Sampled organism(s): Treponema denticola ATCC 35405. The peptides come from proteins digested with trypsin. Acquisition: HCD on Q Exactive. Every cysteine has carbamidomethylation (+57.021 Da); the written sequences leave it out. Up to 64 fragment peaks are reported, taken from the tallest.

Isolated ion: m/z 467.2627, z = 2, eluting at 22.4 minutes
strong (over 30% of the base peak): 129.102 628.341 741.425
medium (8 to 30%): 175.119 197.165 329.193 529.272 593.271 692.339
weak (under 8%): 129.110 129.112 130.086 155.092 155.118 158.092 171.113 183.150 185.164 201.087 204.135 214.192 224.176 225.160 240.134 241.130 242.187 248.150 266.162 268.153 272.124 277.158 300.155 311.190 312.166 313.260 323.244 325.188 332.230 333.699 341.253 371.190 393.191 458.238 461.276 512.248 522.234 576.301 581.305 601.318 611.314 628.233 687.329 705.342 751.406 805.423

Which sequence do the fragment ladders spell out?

The precursor has m/z 467.2627 and charge 2+, which gives a neutral mass of 932.511 Da.

The y series goes from the C-terminus, and its starting value is water plus a proton (19.018):
y1 175.119: +156.101 = R
y3 393.191: +218.072 = possibly A + M(+15.99), or M + S
y4 522.234: +129.043 = E
y5 593.271: +71.037 = A
y6 692.339: +99.068 = V
y7 805.423: +113.084 = L/I
The gap from the last y ion to the whole peptide (MH+) is 128.10, which corresponds to K

Stepping through the b ions from the N-terminus, beginning from a proton (1.007):
b2 242.187: +241.180 = possibly K + L/I
b3 341.253: +99.066 = V

That gives KLVAE<218.072>R; these steps do not settle the rest. L = Leu or Ile.

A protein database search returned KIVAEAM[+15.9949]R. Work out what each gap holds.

- AM[+15.9949]: calculated 218.073, observed 218.072
Peptide mass: 932.511 Da (calculated).

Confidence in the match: 99%
Labelled peaks: y1 at 175.12 | y3 at 393.19 | y4 at 522.23 | y5 at 593.27 | y6 at 692.34 | y7 at 805.42 | b2 at 242.19 | b3 at 341.25 | y1-NH3 at 158.09 | y3-CH4SO at 329.19 | y4-CH4SO at 458.24 | y5-CH4SO at 529.27 | y6-CH4SO at 628.34 | y7-CH4SO at 741.43 | b2-H2O at 224.18 | b2-NH3 at 225.16 | b3-H2O at 323.24 | a2 at 214.19 | a3 at 313.26 | immonium R at 129.11
Further peaks fit a co-eluting peptide: HKDSLIEDEKGK (3+), giving y2 at 204.14 | b2 at 266.16 | y3 at 332.23 | y5 at 576.30 | b5 at 581.31 | y6 at 705.34